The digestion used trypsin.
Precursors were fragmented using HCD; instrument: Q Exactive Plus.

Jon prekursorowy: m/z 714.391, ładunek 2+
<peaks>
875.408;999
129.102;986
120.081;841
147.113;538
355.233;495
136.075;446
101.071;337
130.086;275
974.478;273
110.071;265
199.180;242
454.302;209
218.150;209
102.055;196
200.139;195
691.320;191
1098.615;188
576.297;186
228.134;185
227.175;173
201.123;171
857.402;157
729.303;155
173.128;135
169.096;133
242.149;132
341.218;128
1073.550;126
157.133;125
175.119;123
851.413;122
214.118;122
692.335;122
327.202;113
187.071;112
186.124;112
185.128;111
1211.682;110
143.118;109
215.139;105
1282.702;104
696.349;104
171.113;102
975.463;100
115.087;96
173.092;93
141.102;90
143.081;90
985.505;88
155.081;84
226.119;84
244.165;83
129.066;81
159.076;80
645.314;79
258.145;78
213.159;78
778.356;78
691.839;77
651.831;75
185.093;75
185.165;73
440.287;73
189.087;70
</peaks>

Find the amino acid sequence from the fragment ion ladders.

Precursor at m/z 714.391 and 2+, hence neutral mass 1426.767 Da.

y-ion series, C-terminus onward, starting at 19.018 (water plus a proton):
y1 147.113: +128.095 = K
y 576.297: +429.184 = a stretch that the mass alone does not identify
y 691.320: +115.023 = tentatively D
y 778.356: +87.036 = S
y 875.408: +97.052 = P
y 974.478: +99.070 = V
y 1073.550: +99.072 = V
From the final y ion to the full peptide (MH+): 354.22 = a stretch that the mass alone does not identify

From a start of one proton (1.007), the b ions read from the N-terminal end:
b2 227.175: +226.168 = tentatively L/I + L/I
b3 355.233: +128.058 = Q
b4 454.302: +99.069 = V

What the steps support is <gap 226.168>QVVPS<gap 115.023><gap 429.184>K; they leave the rest open.

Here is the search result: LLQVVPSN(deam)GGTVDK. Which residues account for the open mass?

LL weighs 226.168, for the gap of 226.168.
N(deam) weighs 115.027, for the gap of 115.023.
GGTVD weighs 429.186, for the gap of 429.184.
The whole peptide comes to 1426.767 Da, against 1426.767 measured.

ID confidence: confident
Peak labels: imm Q = 101.071 | y1-H2O = 129.102 | y1-NH3 = 130.086 | y1 = 147.113 | a2 = 199.180 | b2 = 227.175 | GTV internal = 258.145 | QVV internal = 327.202 | LQV internal = 341.218 | b3 = 355.233 | LQVV internal = 440.287 | b4 = 454.302 | y6 = 576.297 | y7 = 691.320 | y8 = 778.356 | y9-H2O = 857.402 | y9 = 875.408 | y10 = 974.478 | y11 = 1073.550